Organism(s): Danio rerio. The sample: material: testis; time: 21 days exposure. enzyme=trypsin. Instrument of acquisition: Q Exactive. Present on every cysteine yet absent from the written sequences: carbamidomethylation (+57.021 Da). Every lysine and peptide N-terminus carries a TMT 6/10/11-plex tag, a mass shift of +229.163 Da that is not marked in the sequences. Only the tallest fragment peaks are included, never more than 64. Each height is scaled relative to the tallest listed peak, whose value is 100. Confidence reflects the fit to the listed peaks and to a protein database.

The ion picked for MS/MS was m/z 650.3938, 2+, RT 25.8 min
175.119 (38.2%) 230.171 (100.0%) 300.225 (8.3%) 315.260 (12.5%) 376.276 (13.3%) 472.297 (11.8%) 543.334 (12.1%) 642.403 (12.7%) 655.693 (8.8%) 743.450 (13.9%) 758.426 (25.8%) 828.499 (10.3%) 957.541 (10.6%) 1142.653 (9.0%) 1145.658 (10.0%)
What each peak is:
230.171 whole tag
175.119 y1
743.450 b5
642.403 b4
315.260 a1
543.334 b3
472.297 b2
957.541 y9
828.499 y8
Matches:
* IEAVTPSVVR | 99%
PTMs: only the fixed ones; Chemical formula: C55[13C]4H103N14[15N]O17; Monoisotopic mass: 1298.7761 Da; Precursor error: -2.3 ppm; From protein: Mitochondrial-processing peptidase subunit beta (uqcrc1, Q6PBH6); Measured neutral mass: 1298.773 Da